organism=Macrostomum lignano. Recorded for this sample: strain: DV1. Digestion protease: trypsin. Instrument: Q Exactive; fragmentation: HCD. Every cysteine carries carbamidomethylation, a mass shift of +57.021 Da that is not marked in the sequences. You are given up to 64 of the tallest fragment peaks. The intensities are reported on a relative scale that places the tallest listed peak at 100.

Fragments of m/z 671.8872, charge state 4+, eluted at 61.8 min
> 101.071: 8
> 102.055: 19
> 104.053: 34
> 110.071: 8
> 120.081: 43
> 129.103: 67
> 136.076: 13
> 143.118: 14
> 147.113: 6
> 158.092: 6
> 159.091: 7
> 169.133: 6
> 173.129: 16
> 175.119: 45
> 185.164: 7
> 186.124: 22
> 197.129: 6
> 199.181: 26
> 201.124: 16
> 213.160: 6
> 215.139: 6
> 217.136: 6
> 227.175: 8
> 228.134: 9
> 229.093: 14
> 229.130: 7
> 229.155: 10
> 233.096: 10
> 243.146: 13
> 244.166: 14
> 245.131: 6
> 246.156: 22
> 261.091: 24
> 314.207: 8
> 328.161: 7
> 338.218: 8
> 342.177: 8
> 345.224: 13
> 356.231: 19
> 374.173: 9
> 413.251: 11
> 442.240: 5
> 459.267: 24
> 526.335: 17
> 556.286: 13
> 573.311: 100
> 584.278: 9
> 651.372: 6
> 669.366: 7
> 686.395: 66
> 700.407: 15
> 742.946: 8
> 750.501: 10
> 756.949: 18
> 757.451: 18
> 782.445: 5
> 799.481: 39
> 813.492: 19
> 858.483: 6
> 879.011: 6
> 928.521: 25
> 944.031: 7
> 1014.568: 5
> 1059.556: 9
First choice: GGKIGLFGGAGVGKTVLIMELINNVAR - almost certain
Elemental formula: C120H206N34O33S; Mass error: -0.4 ppm; Matched intensity: 80%; Bonds covered: 17 of 26; Residues the ladder does not order: G1-K3, F7-A10, G11-V12, G13-V16
Fragment ions: imm. E = 102.06 | imm. M = 104.05 | imm. F = 120.08 | y1-NH3 = 158.09 | TV-CO internal = 173.13 | y1 = 175.12 | VL-CO internal = 185.16 | GK internal = 186.12 | LI-CO internal = 199.18 | TV internal = 201.12 | VL internal = 213.16 | IM-CO internal = 217.14 | LI internal = 227.18 | IN internal = 228.13 | NN internal = 229.09 | y2-NH3 = 229.13 | ME-CO internal = 233.10 | b3 = 243.15 | IM internal = 245.13 | y2 = 246.16 | ME internal = 261.09 | TVL internal = 314.21 | NNV internal = 328.16 | b4-H2O = 338.22 | INN internal = 342.18 | y3 = 345.22 | b4 = 356.23 | IME internal = 374.17 | b5 = 413.25 | y4-NH3 = 442.24 | y4 = 459.27 | b6 = 526.34 | y5-NH3 = 556.29 | y5 = 573.31 | y6-NH3 = 669.37 | y6 = 686.40 | b16 2+ = 700.41 | b17 2+ = 756.95 | b17 2+ 13C = 757.45 | y7-NH3 = 782.45 | y7 = 799.48 | b18 2+ = 813.49 | b10 = 858.48 | b19 2+ = 879.01 | y8 = 928.52 | b12 = 1014.57 | y9 = 1059.56